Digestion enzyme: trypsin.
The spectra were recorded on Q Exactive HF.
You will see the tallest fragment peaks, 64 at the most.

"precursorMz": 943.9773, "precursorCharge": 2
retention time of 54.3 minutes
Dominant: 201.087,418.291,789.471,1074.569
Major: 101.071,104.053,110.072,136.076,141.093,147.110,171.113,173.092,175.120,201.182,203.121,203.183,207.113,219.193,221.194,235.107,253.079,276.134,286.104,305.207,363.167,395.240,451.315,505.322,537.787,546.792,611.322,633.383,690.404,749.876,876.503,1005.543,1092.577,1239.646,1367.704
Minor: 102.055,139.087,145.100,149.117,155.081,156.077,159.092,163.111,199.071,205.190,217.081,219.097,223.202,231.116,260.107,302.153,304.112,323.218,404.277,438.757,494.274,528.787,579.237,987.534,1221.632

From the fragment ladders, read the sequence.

Precursor: m/z 943.9773; charge: 2+; neutral mass: 1885.940 Da.

b ladder as read from the N-terminus, with a proton (1.007) as the base:
b1 418.291: +417.284 = L/I with the terminal +304.21
b2 505.322: +87.031 = S
b3 633.383: +128.061 = Q
b4 690.404: +57.021 = G
b5 789.471: +99.067 = V
b6 876.503: +87.032 = S
b7 1005.543: +129.040 = E
b8 1092.577: +87.034 = S
b9 1239.646: +147.069 = F
b10 1367.704: +128.058 = Q
The gap from the last b ion to the whole peptide (MH+, less water) is 501.23, which corresponds to a gap that this step does not resolve

Sequence with mass gaps: (itraq8)-LSQGVSESFQ[gap 501.23]. Read L as L or I.

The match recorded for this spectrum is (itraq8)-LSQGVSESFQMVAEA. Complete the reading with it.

- MVAEA: calculated 501.226, observed 501.23
Its calculated mass is 1885.940 Da, and the precursor gives 1885.940.

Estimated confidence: 99%
Fragment annotation: 101.071 -> Imm-Q; 102.055 -> Imm-E; 104.053 -> Imm-M; 201.087 -> y2-H2O; 219.097 -> y2; 286.104 -> SES-H2O internal; 302.153 -> MVA internal; 304.112 -> SES internal; 418.291 -> b1; 505.322 -> b2; 633.383 -> b3; 690.404 -> b4; 789.471 -> b5; 876.503 -> b6; 987.534 -> b7-H2O; 1005.543 -> b7; 1074.569 -> b8-H2O; 1092.577 -> b8; 1221.632 -> b9-H2O; 1239.646 -> b9; 1367.704 -> b10